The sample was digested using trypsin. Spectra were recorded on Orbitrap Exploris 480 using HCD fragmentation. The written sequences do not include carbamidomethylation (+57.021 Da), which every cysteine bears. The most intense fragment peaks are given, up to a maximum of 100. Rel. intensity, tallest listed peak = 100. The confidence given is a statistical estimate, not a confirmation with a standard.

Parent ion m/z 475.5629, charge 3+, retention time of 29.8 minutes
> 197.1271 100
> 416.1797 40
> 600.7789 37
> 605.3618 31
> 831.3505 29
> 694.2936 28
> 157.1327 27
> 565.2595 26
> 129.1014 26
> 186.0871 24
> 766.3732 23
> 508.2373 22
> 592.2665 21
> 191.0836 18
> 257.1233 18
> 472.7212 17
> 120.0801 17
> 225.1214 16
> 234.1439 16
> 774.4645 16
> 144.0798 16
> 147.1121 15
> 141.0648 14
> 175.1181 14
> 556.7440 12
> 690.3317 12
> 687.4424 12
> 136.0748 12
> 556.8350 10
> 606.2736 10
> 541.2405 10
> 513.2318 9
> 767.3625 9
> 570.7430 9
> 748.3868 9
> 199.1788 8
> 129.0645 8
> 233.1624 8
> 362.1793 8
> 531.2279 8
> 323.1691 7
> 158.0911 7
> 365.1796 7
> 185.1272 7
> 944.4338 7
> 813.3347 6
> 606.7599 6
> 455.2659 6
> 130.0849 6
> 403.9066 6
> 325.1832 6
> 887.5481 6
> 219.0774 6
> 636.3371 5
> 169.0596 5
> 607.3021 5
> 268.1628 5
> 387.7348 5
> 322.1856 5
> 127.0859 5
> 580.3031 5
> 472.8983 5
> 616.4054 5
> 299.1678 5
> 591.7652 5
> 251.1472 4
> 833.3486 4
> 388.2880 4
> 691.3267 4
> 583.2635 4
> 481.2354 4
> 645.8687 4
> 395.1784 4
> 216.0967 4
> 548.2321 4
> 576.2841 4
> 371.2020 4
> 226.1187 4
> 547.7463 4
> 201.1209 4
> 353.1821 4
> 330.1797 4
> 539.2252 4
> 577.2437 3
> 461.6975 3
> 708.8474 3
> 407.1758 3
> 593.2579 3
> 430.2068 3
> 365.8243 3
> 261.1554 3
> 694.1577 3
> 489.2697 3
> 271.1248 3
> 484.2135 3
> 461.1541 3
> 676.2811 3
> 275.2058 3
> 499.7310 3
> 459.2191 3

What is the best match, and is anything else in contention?
- [-17.0265]-QLANALHYCHSK, probability 0.99

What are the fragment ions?
129.1014 y1-H2O, 130.0849 y1-NH3, 136.0748 Y immonium, 147.1121 y1, 157.1327 internal-LA-CO, 158.0911 internal-AN-CO, 185.1272 internal-LA, 186.0871 internal-AN, 197.1271 a2, 225.1214 b2, 234.1439 y2, 251.1472 internal-LH, 257.1233 internal-ANA, 268.1628 a3, 299.1678 internal-LAN, 322.1856 internal-ALH, 371.2020 y3, 407.1758 y6-H2O++, 416.1797 y6++, 461.1541 internal-HYC, 472.7212 y7++, 481.2354 b5, 499.7310 y8-NH3++, 508.2373 y8++, 531.2279 y4, 556.7440 y9-NH3++, 565.2595 y9++, 592.2665 y10-NH3++, 600.7789 y10++, 676.2811 y5-H2O, 694.2936 y5, 813.3347 y6-H2O, 831.3505 y6, 944.4338 y7

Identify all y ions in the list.
y1, y2, y3, y4, y5, y6, y7, y8, y9 and y10.